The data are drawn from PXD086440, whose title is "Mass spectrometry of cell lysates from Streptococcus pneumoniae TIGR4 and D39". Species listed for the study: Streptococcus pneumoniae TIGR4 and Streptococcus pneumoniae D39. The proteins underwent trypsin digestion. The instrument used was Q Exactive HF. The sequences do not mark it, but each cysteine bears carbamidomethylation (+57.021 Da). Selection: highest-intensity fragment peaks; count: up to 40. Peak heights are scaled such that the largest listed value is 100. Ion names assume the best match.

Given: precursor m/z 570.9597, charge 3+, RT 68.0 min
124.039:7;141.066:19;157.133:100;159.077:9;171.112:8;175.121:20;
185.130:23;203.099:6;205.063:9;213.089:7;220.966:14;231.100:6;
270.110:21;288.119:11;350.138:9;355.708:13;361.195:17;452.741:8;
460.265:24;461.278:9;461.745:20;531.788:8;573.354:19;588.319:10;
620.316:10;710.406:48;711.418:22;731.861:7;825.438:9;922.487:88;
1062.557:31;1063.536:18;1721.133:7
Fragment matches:
a2 157.13
y7 922.49
y5 710.41
y3 460.27
b2 185.13
internal GTE-H2O 270.11
y1 175.12
y7 2+ 461.75
y4 573.35
internal GT-H2O 141.07
y2 361.20
y5 2+ 355.71
internal GTE 288.12
y10-CH4SO 2+ 588.32
y10 2+ 620.32
internal GT 159.08
internal GM(ox) 205.06
y6 825.44
internal LG 171.11
y7-H2O 2+ 452.74
Ranked matches:
1) ALGTELGM(ox)PDHIVWR: 99%
PTMs: oxidation on M8 | Chemical formula: C76H119N21O22S | Monoisotopic mass: 1709.8559 Da | Precursor error: +0.8 ppm | Intensity explained: 76% | From protein: GMP synthase [glutamine-hydrolyzing] (guaA, Q04JQ8) | Organism: Streptococcus pneumoniae | Residues the ladder does not order: A1-L2, G3-E5, L6-M8